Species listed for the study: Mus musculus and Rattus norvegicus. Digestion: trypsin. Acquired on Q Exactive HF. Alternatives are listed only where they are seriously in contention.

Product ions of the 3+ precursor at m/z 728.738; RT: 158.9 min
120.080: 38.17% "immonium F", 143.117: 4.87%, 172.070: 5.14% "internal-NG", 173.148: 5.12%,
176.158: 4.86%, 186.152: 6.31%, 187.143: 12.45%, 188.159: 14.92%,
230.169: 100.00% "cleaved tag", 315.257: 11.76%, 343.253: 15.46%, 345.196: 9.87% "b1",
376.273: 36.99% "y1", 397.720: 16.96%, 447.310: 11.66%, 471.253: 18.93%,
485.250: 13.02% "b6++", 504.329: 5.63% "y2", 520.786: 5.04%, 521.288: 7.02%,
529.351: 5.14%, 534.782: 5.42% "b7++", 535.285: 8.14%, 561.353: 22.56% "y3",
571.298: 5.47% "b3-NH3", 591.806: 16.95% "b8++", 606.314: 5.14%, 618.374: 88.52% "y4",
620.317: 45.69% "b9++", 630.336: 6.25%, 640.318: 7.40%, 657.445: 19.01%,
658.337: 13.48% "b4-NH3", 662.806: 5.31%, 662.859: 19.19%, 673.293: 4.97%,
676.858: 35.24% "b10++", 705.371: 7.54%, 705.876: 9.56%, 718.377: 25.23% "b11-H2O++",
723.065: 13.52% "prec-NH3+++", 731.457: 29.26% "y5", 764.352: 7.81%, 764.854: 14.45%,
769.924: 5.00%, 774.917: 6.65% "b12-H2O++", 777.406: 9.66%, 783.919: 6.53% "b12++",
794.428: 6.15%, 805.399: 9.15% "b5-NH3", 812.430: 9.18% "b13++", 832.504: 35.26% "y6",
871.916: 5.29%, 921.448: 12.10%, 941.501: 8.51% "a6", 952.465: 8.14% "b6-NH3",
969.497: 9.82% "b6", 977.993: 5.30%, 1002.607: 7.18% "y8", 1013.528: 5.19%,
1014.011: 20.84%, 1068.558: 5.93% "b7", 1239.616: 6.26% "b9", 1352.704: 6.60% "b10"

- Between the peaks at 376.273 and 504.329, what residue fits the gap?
  The gap amounts to 128.056; the matching residue is glutamine (Q) at residue mass 128.059.

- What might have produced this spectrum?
  1. [TMT6plex]-DRSSFFVNGLTLGGQK[TMT6plex]	0.99

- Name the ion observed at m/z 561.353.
  m/z: 561.353 | Ion: y3 | Description: the last 3 residues (GQK), charge 1+

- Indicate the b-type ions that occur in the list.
  b1, b6, b7, b8, b9, b10, b12 and b13.

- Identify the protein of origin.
  Profilin-1 (Pfn1, P62962, Mus musculus), residues 55 to 70; it is shared, with other genes numbering 1.